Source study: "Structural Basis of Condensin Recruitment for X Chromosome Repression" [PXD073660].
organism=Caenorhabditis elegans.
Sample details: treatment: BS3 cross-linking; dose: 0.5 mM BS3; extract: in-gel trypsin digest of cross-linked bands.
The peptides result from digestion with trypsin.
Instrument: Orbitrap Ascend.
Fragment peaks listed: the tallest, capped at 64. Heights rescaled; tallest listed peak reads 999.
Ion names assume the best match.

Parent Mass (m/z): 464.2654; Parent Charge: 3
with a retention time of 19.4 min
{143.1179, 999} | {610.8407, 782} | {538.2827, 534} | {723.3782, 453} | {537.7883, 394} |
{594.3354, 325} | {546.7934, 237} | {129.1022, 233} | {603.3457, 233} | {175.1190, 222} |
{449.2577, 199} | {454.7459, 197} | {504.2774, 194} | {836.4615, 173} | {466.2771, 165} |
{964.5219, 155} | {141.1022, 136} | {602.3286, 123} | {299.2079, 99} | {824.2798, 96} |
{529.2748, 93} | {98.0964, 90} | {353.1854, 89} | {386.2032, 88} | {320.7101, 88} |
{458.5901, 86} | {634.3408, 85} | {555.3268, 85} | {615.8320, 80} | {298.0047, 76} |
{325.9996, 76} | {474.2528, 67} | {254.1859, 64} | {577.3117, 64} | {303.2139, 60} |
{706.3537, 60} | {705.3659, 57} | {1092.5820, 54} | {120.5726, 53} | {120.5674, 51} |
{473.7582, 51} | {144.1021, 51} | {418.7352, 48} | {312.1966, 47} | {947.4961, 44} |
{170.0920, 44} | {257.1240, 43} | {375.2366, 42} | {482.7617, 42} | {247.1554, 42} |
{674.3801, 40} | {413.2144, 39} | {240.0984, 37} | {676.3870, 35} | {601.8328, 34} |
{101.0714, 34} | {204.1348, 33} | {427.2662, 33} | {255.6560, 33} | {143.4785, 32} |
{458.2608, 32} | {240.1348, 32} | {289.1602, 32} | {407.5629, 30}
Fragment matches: immonium Q = 101.0714 | b2-H2O^2 = 141.1022 | a1 = 143.1179 | y1 = 175.1190 | QQ internal = 257.1240 | y4-NH3^2 = 289.1602 | b2 = 299.2079 | y2 = 303.2139 | y5-H2O^2 = 353.1854 | y9^3 = 407.5629 | y6^2 = 418.7352 | b3 = 427.2662 | b7-NH3^2 = 454.7459 | precursor-H2O^3 = 458.2608 | precursor-NH3^3 = 458.5901 | y3 = 466.2771 | y7-H2O^2 = 473.7582 | y7-NH3^2 = 474.2528 | y7^2 = 482.7617 | y8-H2O^2 = 537.7883 | y8-NH3^2 = 538.2827 | y8^2 = 546.7934 | b4 = 555.3268 | y4-NH3 = 577.3117 | y4 = 594.3354 | y9-H2O^2 = 601.8328 | y9-NH3^2 = 602.3286 | y9^2 = 610.8407 | y5-H2O = 705.3659 | y5-NH3 = 706.3537 | y5 = 723.3782 | y6 = 836.4615 | y7-NH3 = 947.4961 | y7 = 964.5219 | y8 = 1092.5820
Best hit: (cam)-IKQQIEQYKR - fairly confident, 85%
PTMs: carbamidomethylation on the N-terminus
Formula: C61H103N19O18
Explained intensity: 72%
Protein match: Chromosome condensation protein dpy-27 (dpy-27, P48996)
Location: 892-901
Organism: Caenorhabditis elegans